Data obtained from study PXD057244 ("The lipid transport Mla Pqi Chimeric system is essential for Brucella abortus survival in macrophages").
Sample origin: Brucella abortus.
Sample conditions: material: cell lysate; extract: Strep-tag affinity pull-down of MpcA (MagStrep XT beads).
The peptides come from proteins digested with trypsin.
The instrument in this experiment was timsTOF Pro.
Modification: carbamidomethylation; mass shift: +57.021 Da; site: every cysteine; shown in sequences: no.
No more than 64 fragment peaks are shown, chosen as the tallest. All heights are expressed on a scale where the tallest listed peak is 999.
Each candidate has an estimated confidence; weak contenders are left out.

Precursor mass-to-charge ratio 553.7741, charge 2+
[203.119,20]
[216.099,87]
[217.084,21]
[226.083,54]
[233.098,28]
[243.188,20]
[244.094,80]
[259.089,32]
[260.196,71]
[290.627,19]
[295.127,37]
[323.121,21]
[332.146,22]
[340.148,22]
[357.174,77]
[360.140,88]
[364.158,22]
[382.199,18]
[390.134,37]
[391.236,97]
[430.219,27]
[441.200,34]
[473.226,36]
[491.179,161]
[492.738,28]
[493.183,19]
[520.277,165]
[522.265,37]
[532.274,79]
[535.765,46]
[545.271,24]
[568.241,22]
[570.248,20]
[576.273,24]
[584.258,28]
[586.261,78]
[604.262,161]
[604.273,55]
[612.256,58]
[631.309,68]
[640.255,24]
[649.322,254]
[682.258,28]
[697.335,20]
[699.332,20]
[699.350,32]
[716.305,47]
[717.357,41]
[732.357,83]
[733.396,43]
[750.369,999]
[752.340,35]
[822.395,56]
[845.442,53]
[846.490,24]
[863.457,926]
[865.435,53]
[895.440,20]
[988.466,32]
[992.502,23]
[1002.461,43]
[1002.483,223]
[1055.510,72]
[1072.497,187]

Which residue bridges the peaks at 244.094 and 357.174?
The residue matching the gap of 113.080 is leucine or isoleucine (L/I), residue mass 113.084.

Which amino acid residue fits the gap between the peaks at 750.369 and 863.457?
The match is leucine or isoleucine (L/I): gap 113.088, residue mass 113.084.

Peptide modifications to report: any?
No, none to report.

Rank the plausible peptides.
1) NELTEEMLK, probability 0.99

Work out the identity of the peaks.
260.20 -> y2 +LK; 391.24 -> y3 +M; 520.28 -> y4 +E; 649.32 -> y5 +E; 750.37 -> y6 +T; 863.46 -> y7 +L; 992.50 -> y8 +E; 244.09 -> b2 +NE; 357.17 -> b3 +L; 716.31 -> b6 +TEE; 631.31 -> y5-H2O; 732.36 -> y6-H2O; 845.44 -> y7-H2O; 226.08 -> b2-H2O; 340.15 -> b3-NH3; 441.20 -> b4-NH3; 570.25 -> b5-NH3; 216.10 -> a2; 360.14 -> int. TEE; 390.13 -> int. EEM; 473.23 -> int. ELTE; 491.18 -> int. TEEM